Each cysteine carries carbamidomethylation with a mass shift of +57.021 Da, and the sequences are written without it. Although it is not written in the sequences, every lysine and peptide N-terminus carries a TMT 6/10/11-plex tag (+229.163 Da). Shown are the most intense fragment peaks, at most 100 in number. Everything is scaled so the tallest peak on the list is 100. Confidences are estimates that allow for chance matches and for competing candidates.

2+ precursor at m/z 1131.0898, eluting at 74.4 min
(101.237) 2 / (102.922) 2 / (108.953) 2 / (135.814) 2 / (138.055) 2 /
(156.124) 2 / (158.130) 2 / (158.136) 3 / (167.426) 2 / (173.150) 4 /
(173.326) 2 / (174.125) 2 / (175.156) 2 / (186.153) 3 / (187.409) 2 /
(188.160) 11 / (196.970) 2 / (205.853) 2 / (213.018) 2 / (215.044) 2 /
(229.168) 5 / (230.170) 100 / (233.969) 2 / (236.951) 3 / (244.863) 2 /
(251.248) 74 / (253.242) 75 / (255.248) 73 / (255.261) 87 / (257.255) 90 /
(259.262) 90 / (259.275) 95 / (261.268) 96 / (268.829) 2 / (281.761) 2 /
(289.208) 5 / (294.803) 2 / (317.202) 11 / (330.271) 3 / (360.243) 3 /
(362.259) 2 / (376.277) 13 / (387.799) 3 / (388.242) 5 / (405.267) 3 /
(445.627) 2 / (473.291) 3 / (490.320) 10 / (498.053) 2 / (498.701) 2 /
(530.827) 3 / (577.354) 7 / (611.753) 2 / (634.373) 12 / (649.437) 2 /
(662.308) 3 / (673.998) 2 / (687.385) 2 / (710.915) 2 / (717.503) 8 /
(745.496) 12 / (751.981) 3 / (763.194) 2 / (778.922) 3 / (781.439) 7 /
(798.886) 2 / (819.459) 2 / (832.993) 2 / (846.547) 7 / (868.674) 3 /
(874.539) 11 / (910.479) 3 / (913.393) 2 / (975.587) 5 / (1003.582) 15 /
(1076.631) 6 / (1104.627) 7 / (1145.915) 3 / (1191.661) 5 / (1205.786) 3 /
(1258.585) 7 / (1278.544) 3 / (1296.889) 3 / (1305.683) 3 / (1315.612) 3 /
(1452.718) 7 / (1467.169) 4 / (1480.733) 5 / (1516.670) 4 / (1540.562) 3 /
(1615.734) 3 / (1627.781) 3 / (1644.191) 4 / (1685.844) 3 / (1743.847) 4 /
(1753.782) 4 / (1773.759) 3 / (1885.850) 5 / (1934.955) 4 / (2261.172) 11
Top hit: SAKEETSCEFGSNK
Certainty: 90%
Also possible: none in contention
Modified residues: only the fixed ones
Elemental formula: C87[13C]12H160N21[15N]3O33S
Backbone bonds with an ion: 13 of 13
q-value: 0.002
Source protein: Solute carrier family 25 (Mitochondrial phosphate transporter), member 3 (MGAL_10B006256, A0A8B6FIW7)
Residues: 76-89
Termini: one end was not made by the enzyme
Order taken from the database: none
Explained peaks: cleaved tag at 230.170 | a1 at 289.208 | b1 at 317.202 | a2 at 360.243 | y1 at 376.277 | b2 at 388.242 | y2-NH3 at 473.291 | y2 at 490.320 | y3 at 577.354 | y4 at 634.373 | a3 at 717.503 | b3 at 745.496 | y5 at 781.439 | a4 at 846.547 | b4 at 874.539 | y6 at 910.479 | a5 at 975.587 | b5 at 1003.582 | a6 at 1076.631 | b6 at 1104.627 | b7 at 1191.661 | y9 at 1258.585 | b9 at 1480.733 | y11 at 1516.670 | b10 at 1627.781 | precursor at 2261.172

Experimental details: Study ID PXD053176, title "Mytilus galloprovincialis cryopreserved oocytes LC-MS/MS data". The material is from Mytilus galloprovincialis. Proteolytic enzyme: trypsin. Instrument | LTQ Orbitrap Elite.